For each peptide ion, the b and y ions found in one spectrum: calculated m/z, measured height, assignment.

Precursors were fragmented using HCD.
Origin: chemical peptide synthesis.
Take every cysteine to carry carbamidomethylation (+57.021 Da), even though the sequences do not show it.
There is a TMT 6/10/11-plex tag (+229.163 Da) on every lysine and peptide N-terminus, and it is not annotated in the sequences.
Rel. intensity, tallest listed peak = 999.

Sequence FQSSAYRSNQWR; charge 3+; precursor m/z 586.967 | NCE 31
{"mz": 175.119, "int": 729} y1, {"mz": 361.198, "int": 120} y2, {"mz": 377.239, "int": 160} b1, {"mz": 489.257, "int": 90} y3, {"mz": 535.285, "int": 320} b7++
{"mz": 540.770, "int": 30} y8++, {"mz": 578.801, "int": 70} b8++, {"mz": 584.286, "int": 50} y9++, {"mz": 592.329, "int": 160} b3, {"mz": 603.300, "int": 130} y4
{"mz": 627.802, "int": 100} y10++, {"mz": 635.823, "int": 250} b9++, {"mz": 679.361, "int": 280} b4, {"mz": 690.332, "int": 589} y5, {"mz": 691.832, "int": 340} y11++
{"mz": 699.852, "int": 999} b10++, {"mz": 750.398, "int": 579} b5, {"mz": 792.891, "int": 629} b11++, {"mz": 913.462, "int": 120} b6

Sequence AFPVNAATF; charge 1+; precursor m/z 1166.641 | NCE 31
{"mz": 301.207, "int": 390} b1, {"mz": 448.276, "int": 999} b2, {"mz": 545.328, "int": 150} b3, {"mz": 644.397, "int": 340} b4, {"mz": 719.372, "int": 100} y7
{"mz": 758.440, "int": 539} b5, {"mz": 829.477, "int": 500} b6, {"mz": 866.441, "int": 80} y8, {"mz": 900.514, "int": 420} b7, {"mz": 1001.562, "int": 220} b8

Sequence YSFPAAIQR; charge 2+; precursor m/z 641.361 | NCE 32
{"mz": 175.119, "int": 490} y1, {"mz": 303.178, "int": 60} y2, {"mz": 393.234, "int": 310} b1, {"mz": 416.262, "int": 20} y3, {"mz": 480.266, "int": 270} b2
{"mz": 487.299, "int": 40} y4, {"mz": 558.336, "int": 40} y5, {"mz": 627.334, "int": 669} b3, {"mz": 655.389, "int": 569} y6, {"mz": 724.387, "int": 40} b4
{"mz": 795.424, "int": 500} b5, {"mz": 802.457, "int": 230} y7, {"mz": 866.461, "int": 999} b6, {"mz": 889.489, "int": 749} y8, {"mz": 979.545, "int": 440} b7
{"mz": 1107.604, "int": 280} b8

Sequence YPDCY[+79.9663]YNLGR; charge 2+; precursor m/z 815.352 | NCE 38
{"mz": 175.119, "int": 350} y1, {"mz": 232.140, "int": 170} y2, {"mz": 345.224, "int": 100} y3, {"mz": 393.234, "int": 999} b1, {"mz": 459.267, "int": 70} y4
{"mz": 605.313, "int": 360} b3, {"mz": 619.239, "int": 50} y9++, {"mz": 622.331, "int": 70} y5, {"mz": 765.344, "int": 120} b4, {"mz": 865.360, "int": 30} y6
{"mz": 1008.374, "int": 210} b5, {"mz": 1025.391, "int": 320} y7, {"mz": 1140.418, "int": 100} y8, {"mz": 1171.437, "int": 40} b6, {"mz": 1237.471, "int": 470} y9
{"mz": 1285.480, "int": 80} b7, {"mz": 1398.564, "int": 20} b8, {"mz": 1455.585, "int": 80} b9

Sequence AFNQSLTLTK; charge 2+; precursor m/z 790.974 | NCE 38
{"mz": 301.207, "int": 999} b1, {"mz": 376.276, "int": 662} y1, {"mz": 448.276, "int": 410} b2, {"mz": 477.323, "int": 589} y2, {"mz": 562.319, "int": 389} b3
{"mz": 590.407, "int": 305} y3, {"mz": 690.377, "int": 305} b4, {"mz": 691.455, "int": 347} y4, {"mz": 777.409, "int": 358} b5, {"mz": 804.539, "int": 168} y5
{"mz": 890.493, "int": 189} b6, {"mz": 891.571, "int": 210} y6, {"mz": 991.541, "int": 200} b7, {"mz": 1019.630, "int": 53} y7, {"mz": 1104.625, "int": 84} b8
{"mz": 1133.673, "int": 74} y8, {"mz": 1205.673, "int": 53} b9, {"mz": 1280.741, "int": 74} y9

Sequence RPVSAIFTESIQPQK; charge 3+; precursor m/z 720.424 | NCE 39
{"mz": 301.197, "int": 150} y3++, {"mz": 370.734, "int": 150} b5++, {"mz": 376.276, "int": 849} y1, {"mz": 386.271, "int": 90} b1, {"mz": 427.276, "int": 220} b6++
{"mz": 500.811, "int": 200} b7++, {"mz": 504.334, "int": 260} y2, {"mz": 551.335, "int": 180} b8++, {"mz": 601.387, "int": 999} y3, {"mz": 615.856, "int": 320} b9++
{"mz": 659.372, "int": 210} b10++, {"mz": 715.914, "int": 20} b11++, {"mz": 729.446, "int": 70} y4, {"mz": 740.462, "int": 70} b5, {"mz": 779.943, "int": 30} b12++
{"mz": 842.530, "int": 20} y5, {"mz": 853.546, "int": 90} b6, {"mz": 892.499, "int": 10} b14++, {"mz": 929.562, "int": 10} y6, {"mz": 1000.614, "int": 50} b7
{"mz": 1058.604, "int": 10} y7, {"mz": 1101.662, "int": 10} b8, {"mz": 1159.652, "int": 20} y8, {"mz": 1230.704, "int": 40} b9, {"mz": 1317.736, "int": 40} b10

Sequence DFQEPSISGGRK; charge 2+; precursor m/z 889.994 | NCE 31
{"mz": 345.197, "int": 430} b1, {"mz": 376.276, "int": 390} y1, {"mz": 492.266, "int": 230} b2, {"mz": 515.814, "int": 280} y8++, {"mz": 580.335, "int": 50} y9++
{"mz": 620.324, "int": 300} b3, {"mz": 646.420, "int": 60} y4, {"mz": 702.359, "int": 160} b11++, {"mz": 717.899, "int": 809} y11++, {"mz": 733.452, "int": 150} y5
{"mz": 749.367, "int": 809} b4, {"mz": 1030.621, "int": 999} y8, {"mz": 1046.536, "int": 80} b7, {"mz": 1159.663, "int": 160} y9, {"mz": 1287.722, "int": 130} y10
{"mz": 1403.712, "int": 90} b11, {"mz": 1434.790, "int": 190} y11

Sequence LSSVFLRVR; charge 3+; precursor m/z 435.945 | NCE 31
{"mz": 175.119, "int": 390} y1, {"mz": 215.648, "int": 20} y3++, {"mz": 272.190, "int": 70} y4++, {"mz": 274.187, "int": 120} y2, {"mz": 343.254, "int": 80} b1
{"mz": 345.724, "int": 70} y5++, {"mz": 395.258, "int": 40} y6++, {"mz": 430.286, "int": 280} b2, {"mz": 438.773, "int": 30} y7++, {"mz": 482.290, "int": 230} y8++
{"mz": 516.824, "int": 400} b7++, {"mz": 517.318, "int": 999} b3, {"mz": 543.373, "int": 60} y4, {"mz": 566.358, "int": 150} b8++, {"mz": 616.387, "int": 529} b4
{"mz": 690.441, "int": 100} y5, {"mz": 763.455, "int": 170} b5, {"mz": 789.509, "int": 10} y6, {"mz": 876.541, "int": 50} y7, {"mz": 963.573, "int": 40} y8

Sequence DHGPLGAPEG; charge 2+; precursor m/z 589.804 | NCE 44
{"mz": 205.082, "int": 100} y2, {"mz": 302.135, "int": 500} y3, {"mz": 345.197, "int": 480} b1, {"mz": 373.172, "int": 10} y4, {"mz": 375.211, "int": 110} b5++
{"mz": 403.722, "int": 180} b6++, {"mz": 439.240, "int": 20} b7++, {"mz": 482.256, "int": 320} b2, {"mz": 539.278, "int": 999} b3, {"mz": 636.330, "int": 50} b4
{"mz": 749.414, "int": 90} b5, {"mz": 806.436, "int": 250} b6, {"mz": 877.473, "int": 40} b7